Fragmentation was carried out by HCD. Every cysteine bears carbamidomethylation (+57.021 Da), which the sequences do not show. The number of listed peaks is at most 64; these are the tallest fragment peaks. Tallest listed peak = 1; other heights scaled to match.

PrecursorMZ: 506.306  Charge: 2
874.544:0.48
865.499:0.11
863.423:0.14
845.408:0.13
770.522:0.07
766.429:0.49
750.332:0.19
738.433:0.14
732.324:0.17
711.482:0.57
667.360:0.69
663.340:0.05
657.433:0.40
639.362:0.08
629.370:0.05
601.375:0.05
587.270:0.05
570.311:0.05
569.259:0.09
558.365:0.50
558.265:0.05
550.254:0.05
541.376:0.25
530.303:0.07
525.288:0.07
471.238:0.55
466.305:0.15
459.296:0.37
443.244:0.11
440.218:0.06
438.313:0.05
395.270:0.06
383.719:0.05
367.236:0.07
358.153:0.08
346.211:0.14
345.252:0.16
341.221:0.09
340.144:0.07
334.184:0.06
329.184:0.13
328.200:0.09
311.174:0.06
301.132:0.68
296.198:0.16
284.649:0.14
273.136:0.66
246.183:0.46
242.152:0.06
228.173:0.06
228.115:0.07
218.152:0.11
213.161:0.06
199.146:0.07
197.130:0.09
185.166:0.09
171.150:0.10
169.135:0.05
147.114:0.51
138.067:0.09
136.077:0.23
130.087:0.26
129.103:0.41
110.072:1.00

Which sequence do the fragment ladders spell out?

The neutral mass of the precursor (m/z 506.306, 2+) is 1010.597 Da.

y fragments, read from the C-terminus, starting with one water and one proton (19.018):
y1 147.114: +128.096 = K
y2 246.183: +99.069 = V
y3 345.252: +99.069 = V
y5 541.376: +196.124 = a gap that may be P + V (this step gives no order)
y7 711.482: +170.106 = a gap that may be A + V, or G + L/I (this step gives no order)
y8 874.544: +163.062 = Y
MH+ minus the last y ion: 137.06 = H

The b series is read from the N-terminus and starts from a proton (1.007):
b2 301.132: +300.125 = a gap that may be H + Y, or N + W (this step gives no order)
b3 358.153: +57.021 = G
b4 471.238: +113.085 = L/I
b6 667.360: +196.122 = a gap that may be P + V (this step gives no order)
b7 766.429: +99.069 = V
b8 865.499: +99.070 = V
End of the b ladder to MH+ - H2O: 128.10 = K

These steps get as far as HYGL[196.122]VVK, leaving the gaps open. Leu and Ile weigh the same, so both are written L.

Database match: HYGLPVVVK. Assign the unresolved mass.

PV accounts for the 196.122 gap (calc. 196.121).
Whole peptide: calculated 1010.591 Da, measured 1010.597.

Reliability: 0.99
Fragment assignments: y1 147.11, y2 246.18, y3 345.25, y5 541.38, y7 711.48, y8 874.54, b2 301.13, b3 358.15, b4 471.24, b5^2 284.65, b6 667.36, b6^2 334.18, b7 766.43, b7^2 383.72, b8 865.50, y1-H2O 129.10, y1-NH3 130.09, y2-H2O 228.17, b3-H2O 340.14, a2 273.14, a4 443.24, a6 639.36, a7 738.43, internal PV-CO 169.14, internal VV-CO 171.15, internal PV 197.13, internal VV 199.15, internal PVV 296.20, internal GLPV 367.24, internal PVVV 395.27, immonium H 110.07, immonium Y 136.08
Likely co-fragmented peptide: EAKEEYLVVIQAK/3 at m/z 507.29, with y2 218.15, b3 329.18, y3 346.21, y4 459.30, y5 558.37, b5 587.27, y6 657.43, b6 750.33, y7 770.52, b7 863.42